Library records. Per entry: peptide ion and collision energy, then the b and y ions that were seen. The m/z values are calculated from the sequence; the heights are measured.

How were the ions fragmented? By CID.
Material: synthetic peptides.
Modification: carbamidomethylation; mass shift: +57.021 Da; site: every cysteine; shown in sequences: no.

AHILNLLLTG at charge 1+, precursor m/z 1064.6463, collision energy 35
322.187 : 2 b3
435.271 : 1 b4
549.314 : 5 b5
662.398 : 17 b6
743.466 : 1 y7
775.482 : 47 b7
856.550 : 1 y8
888.567 : 100 b8
989.614 : 94 b9

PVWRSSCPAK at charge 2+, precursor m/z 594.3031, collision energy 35
197.128 : 8 b2
218.150 : 6 y2
315.203 : 58 y3
383.208 : 6 b3
437.205 : 25 b7(2+)
475.233 : 14 y4
485.732 : 39 b8(2+)
496.243 : 39 y8(2+)
521.250 : 33 b9(2+)
539.309 : 28 b4
545.777 : 81 y9(2+)
562.265 : 72 y5
626.341 : 8 b5
649.297 : 19 y6
713.373 : 25 b6
805.398 : 14 y7
873.404 : 100 b7
970.456 : 3 b8
991.478 : 50 y8
1041.493 : 89 b9
1090.546 : 6 y9

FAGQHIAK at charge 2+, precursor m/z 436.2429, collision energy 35
147.113 : 15 y1
218.150 : 19 y2
219.113 : 31 b2
271.130 : 1 b5(2+)
276.134 : 3 b3
298.679 : 3 y5(2+)
327.190 : 38 y6(2+)
331.234 : 13 y3
362.709 : 35 y7(2+)
404.193 : 12 b4
468.293 : 17 y4
541.252 : 12 b5
596.352 : 6 y5
653.373 : 100 y6
654.336 : 52 b6
724.410 : 18 y7
725.373 : 31 b7

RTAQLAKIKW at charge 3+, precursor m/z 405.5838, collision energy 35
129.582 : 16 b2(2+)
205.097 : 22 y1
229.130 : 5 b4(2+)
258.156 : 2 b2
285.672 : 4 b5(2+)
287.689 : 5 y4(2+)
321.190 : 3 b6(2+)
323.208 : 11 y5(2+)
329.193 : 12 b3
333.192 : 7 y2
379.750 : 10 y6(2+)
385.238 : 8 b7(2+)
441.780 : 29 b8(2+)
446.276 : 13 y3
457.252 : 49 b4
479.298 : 2 y8(2+)
505.827 : 100 b9(2+)
529.821 : 2 y9(2+)
570.336 : 25 b5
574.371 : 25 y4
641.373 : 19 b6
645.408 : 22 y5
758.492 : 6 y6
769.468 : 11 b7
882.552 : 9 b8

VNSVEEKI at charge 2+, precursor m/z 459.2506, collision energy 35
132.102 : 1 y1
214.119 : 41 b2
260.197 : 11 y2
301.151 : 13 b3
352.695 : 1 y6(2+)
389.239 : 19 y3
393.703 : 14 b7(2+)
400.219 : 7 b4
409.716 : 6 y7(2+)
518.282 : 39 y4
529.262 : 7 b5
617.350 : 20 y5
658.304 : 9 b6
704.383 : 100 y6
786.399 : 23 b7
818.425 : 14 y7